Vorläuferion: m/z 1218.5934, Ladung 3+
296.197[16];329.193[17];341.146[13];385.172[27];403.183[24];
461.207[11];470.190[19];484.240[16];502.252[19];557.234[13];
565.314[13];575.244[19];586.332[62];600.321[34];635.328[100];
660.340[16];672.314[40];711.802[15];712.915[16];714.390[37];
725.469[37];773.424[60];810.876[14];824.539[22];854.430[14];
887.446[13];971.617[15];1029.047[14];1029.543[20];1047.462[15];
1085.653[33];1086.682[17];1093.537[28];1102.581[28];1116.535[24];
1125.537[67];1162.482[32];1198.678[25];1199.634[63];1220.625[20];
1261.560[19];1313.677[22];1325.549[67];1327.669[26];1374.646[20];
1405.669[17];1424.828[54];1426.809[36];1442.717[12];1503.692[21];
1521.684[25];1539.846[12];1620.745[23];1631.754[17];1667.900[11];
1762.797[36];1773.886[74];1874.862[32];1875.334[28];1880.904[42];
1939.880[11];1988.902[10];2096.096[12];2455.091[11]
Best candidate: [Acetyl]-MDNRIPYDDYPVVFLPAYENPPAWIPPHER
Match confidence: 90%
Other possibilities: none close
PTMs: acetylation on the N-terminus; Chemical formula: C171H241N41O47S; Precursor mass error: +3.7 ppm; Bonds covered: 13 of 29; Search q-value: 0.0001; Measured neutral mass: 3652.758 Da
Interpreted peaks:
296.197[16] [PVV internal];329.193[17] [none];341.146[13] [ENP internal];385.172[27] [none];403.183[24] [none];
461.207[11] [PAYE internal];470.190[19] [none];484.240[16] [none];502.252[19] [none];557.234[13] [none];
565.314[13] [PPAWI internal];575.244[19] [PAYEN internal];586.332[62] [none];600.321[34] [y10(2+)];635.328[100] [y5];
660.340[16] [none];672.314[40] [b5];711.802[15] [b11(2+)];712.915[16] [none];714.390[37] [none];
725.469[37] [none];773.424[60] [none];810.876[14] [b13(2+)];824.539[22] [none];854.430[14] [none];
887.446[13] [y15(2+)];971.617[15] [none];1029.047[14] [none];1029.543[20] [none];1047.462[15] [b8];
1085.653[33] [none];1086.682[17] [none];1093.537[28] [none];1102.581[28] [y9];1116.535[24] [none];
1125.537[67] [none];1162.482[32] [b9];1198.678[25] [none];1199.634[63] [y10];1220.625[20] [none];
1261.560[19] [none];1313.677[22] [y11];1325.549[67] [b10];1327.669[26] [none];1374.646[20] [none];
1405.669[17] [none];1424.828[54] [none];1426.809[36] [none];1442.717[12] [y12];1503.692[21] [none];
1521.684[25] [b12];1539.846[12] [none];1620.745[23] [b13];1631.754[17] [none];1667.900[11] [none];
1762.797[36] [none];1773.886[74] [y15];1874.862[32] [none];1875.334[28] [none];1880.904[42] [b15];
1939.880[11] [none];1988.902[10] [none];2096.096[12] [none];2455.091[11] [b20]

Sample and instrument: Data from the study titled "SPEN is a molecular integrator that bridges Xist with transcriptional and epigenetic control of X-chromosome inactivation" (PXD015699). Biological source: Mus musculus. Sample conditions: material: nuclear extract; extract: GFP-trap immunoprecipitate. Enzyme used for proteolysis: trypsin. The measurements used Q Exactive HF-X as the mass spectrometer and HCD for fragmentation.